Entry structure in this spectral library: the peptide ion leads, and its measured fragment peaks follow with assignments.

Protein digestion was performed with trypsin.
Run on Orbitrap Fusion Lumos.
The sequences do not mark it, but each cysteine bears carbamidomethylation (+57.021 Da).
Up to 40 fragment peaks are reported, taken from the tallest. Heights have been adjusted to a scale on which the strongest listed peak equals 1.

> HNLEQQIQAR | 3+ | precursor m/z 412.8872
m/z: 374.215; Int: 1.000 y3
m/z: 252.109; Int: 0.753 b2
m/z: 487.299; Int: 0.664 y4
m/z: 365.193; Int: 0.559 b3
m/z: 175.118; Int: 0.554 y1
m/z: 494.236; Int: 0.550 b4
m/z: 347.183; Int: 0.505 b3-H2O
m/z: 129.102; Int: 0.380
m/z: 246.156; Int: 0.367 y2
m/z: 357.187; Int: 0.310 y3-NH3
m/z: 622.295; Int: 0.266 b5
m/z: 615.358; Int: 0.242 y5
m/z: 598.332; Int: 0.222 y5-NH3
m/z: 511.265; Int: 0.216
m/z: 158.092; Int: 0.211 y1-NH3
m/z: 136.075; Int: 0.207
m/z: 240.098; Int: 0.190
m/z: 147.112; Int: 0.186
m/z: 129.065; Int: 0.178
m/z: 709.362; Int: 0.149
m/z: 120.080; Int: 0.149
m/z: 130.086; Int: 0.141
m/z: 197.128; Int: 0.117
m/z: 308.161; Int: 0.115
m/z: 750.352; Int: 0.103 b6
m/z: 339.178; Int: 0.101
m/z: 242.150; Int: 0.098 internal QI
m/z: 356.203; Int: 0.098 y3-H2O
m/z: 235.082; Int: 0.088 b2-NH3
m/z: 130.049; Int: 0.078
m/z: 229.130; Int: 0.075 y2-NH3
m/z: 348.180; Int: 0.072
m/z: 493.252; Int: 0.071
m/z: 340.161; Int: 0.070
m/z: 112.086; Int: 0.067 R-NH3 immonium
m/z: 605.269; Int: 0.065 b5-NH3
m/z: 353.186; Int: 0.065
m/z: 351.131; Int: 0.064
m/z: 597.333; Int: 0.063
m/z: 200.140; Int: 0.063
Confidence: high, 99%

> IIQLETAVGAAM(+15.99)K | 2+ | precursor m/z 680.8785
m/z: 199.180; Int: 1.000 a2
m/z: 136.076; Int: 0.806
m/z: 129.102; Int: 0.650 y1-H2O
m/z: 355.235; Int: 0.625 b3
m/z: 893.439; Int: 0.612 y9
m/z: 493.244; Int: 0.583 y5
m/z: 1006.524; Int: 0.566 y10
m/z: 120.081; Int: 0.537
m/z: 328.187; Int: 0.531
m/z: 933.471; Int: 0.521
m/z: 764.397; Int: 0.468 y8
m/z: 147.113; Int: 0.447 y1
m/z: 175.119; Int: 0.445
m/z: 242.150; Int: 0.431 internal IQ
m/z: 592.313; Int: 0.422 y6
m/z: 868.471; Int: 0.414
m/z: 227.175; Int: 0.412 b2
m/z: 829.442; Int: 0.410 y9-CH4SO
m/z: 942.528; Int: 0.407 y10-CH4SO
m/z: 185.165; Int: 0.401
m/z: 558.790; Int: 0.367 y11-H2O^2
m/z: 932.471; Int: 0.351
m/z: 700.399; Int: 0.349 y8-CH4SO
m/z: 429.246; Int: 0.339 y5-CH4SO
m/z: 663.348; Int: 0.325 y7
m/z: 1134.584; Int: 0.316 y11
m/z: 213.160; Int: 0.301
m/z: 197.128; Int: 0.293
m/z: 867.465; Int: 0.283
m/z: 214.156; Int: 0.255 internal IQ-CO
m/z: 365.186; Int: 0.246 y3
m/z: 528.315; Int: 0.212 y6-CH4SO
m/z: 1070.584; Int: 0.210 y11-CH4SO
m/z: 1053.550; Int: 0.208
m/z: 1117.562; Int: 0.203 y11-NH3
m/z: 201.123; Int: 0.203
m/z: 130.086; Int: 0.190 y1-NH3
m/z: 508.242; Int: 0.188
m/z: 526.790; Int: 0.186
m/z: 875.434; Int: 0.183 y9-H2O
Confidence: high, 99%